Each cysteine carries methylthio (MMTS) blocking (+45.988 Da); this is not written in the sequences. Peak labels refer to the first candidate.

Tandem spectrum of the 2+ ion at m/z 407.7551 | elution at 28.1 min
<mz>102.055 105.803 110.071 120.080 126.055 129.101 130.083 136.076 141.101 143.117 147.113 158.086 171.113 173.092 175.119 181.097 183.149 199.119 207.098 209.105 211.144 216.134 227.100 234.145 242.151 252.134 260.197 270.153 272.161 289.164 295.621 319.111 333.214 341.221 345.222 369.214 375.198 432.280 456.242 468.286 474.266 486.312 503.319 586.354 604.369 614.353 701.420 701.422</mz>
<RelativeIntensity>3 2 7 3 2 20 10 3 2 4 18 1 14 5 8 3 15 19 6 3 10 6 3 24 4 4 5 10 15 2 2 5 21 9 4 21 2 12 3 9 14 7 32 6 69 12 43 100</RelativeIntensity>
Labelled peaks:
ion	m/z
y1	147.113
y2	234.145
y3	333.214
y4	432.280
y5	503.319
y6	604.369
y7	701.420
b2	211.144
y1-H2O	129.101
y2-H2O	216.134
y6-H2O	586.354
a2	183.149
AV-CO internal	143.117
AV internal	171.113
TA internal	173.092
TAV internal	272.161
PTAV internal	369.214
Top candidate: IPTAVVSK, 50%; or LPTAVVSK, 50%
These differ only by I and L, which have the same mass.
Observed mass: 813.496 Da

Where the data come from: Organism of origin: Acipenser baerii. The proteins were cleaved with trypsin. MS used: Orbitrap Exploris 480.